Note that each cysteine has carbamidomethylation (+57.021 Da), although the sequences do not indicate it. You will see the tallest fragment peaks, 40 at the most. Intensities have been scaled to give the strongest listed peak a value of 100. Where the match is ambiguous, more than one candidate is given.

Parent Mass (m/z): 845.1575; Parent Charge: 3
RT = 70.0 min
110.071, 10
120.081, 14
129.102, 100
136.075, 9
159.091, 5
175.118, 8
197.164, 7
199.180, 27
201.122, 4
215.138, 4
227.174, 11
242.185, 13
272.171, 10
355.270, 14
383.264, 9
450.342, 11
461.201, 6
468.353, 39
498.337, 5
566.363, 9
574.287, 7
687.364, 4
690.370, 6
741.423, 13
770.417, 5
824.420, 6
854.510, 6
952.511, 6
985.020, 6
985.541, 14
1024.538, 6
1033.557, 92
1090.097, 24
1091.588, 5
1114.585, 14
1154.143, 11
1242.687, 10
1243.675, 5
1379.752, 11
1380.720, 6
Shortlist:
  ILKLPSFELLHKEMLGGEIIPR - 0.99
Formula: C118H197N29O30S
Precursor error: +0.2 ppm
Share of listed intensity explained: 68%
Protein match: DNA damage-binding protein 1 (DDB1, Q16531)
Taxon: Homo sapiens
Order not fixed by the main ion series: S6-L10, G16-E18
Identified fragments: imm(H) 110.07, imm(F) 120.08, y1 175.12, a2 199.18, b2 227.17, internal LK 242.19, y2 272.17, b3 355.27, b4-H2O 450.34, internal PSFE 461.20, b4 468.35, y4 498.34, internal PSFEL 574.29, internal PSFELL 687.36, y12 2+ 690.37, y7 741.42, y8 854.51, y17 2+ 985.02, y9 985.54, y18-H2O 2+ 1024.54, y18 2+ 1033.56, y19 2+ 1090.10, y10 1114.59, y20 2+ 1154.14, y11 1242.69, y12 1379.75

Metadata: This one is from Homo sapiens. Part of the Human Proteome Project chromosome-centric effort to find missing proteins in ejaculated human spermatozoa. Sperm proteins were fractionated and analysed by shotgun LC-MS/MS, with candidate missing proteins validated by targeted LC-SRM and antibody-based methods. Protein cleavage by trypsin. Fragmentation used: HCD.